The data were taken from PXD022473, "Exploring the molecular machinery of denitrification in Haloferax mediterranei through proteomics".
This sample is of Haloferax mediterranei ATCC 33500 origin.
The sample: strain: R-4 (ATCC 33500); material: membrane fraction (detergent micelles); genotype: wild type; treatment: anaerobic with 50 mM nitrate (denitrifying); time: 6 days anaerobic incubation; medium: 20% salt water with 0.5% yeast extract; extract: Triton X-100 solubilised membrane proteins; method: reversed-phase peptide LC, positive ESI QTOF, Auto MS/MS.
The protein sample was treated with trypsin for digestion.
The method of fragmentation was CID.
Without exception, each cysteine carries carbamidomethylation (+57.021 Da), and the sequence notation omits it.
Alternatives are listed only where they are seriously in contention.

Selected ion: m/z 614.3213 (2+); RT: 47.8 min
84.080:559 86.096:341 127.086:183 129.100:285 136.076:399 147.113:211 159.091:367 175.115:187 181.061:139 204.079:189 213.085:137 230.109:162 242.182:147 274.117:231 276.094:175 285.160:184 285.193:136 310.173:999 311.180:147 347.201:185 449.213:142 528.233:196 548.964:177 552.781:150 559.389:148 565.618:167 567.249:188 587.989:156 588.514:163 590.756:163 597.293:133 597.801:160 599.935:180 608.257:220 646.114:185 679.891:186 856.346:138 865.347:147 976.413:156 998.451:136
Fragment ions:
m/z 147.113: y1
m/z 310.173: y2
m/z 347.201: b3
m/z 84.080: imm K-NH3
m/z 86.096: imm L/I
m/z 136.076: imm Y
Potential peptides: {"KAFLEVDDYK": 0.90}
Modifications: none; Mass error: +7.9 ppm; Bond coverage: 3 of 9; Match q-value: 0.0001; Taxon: Haloferax mediterranei; Residues the ladder does not order: K1-F3, L4-D8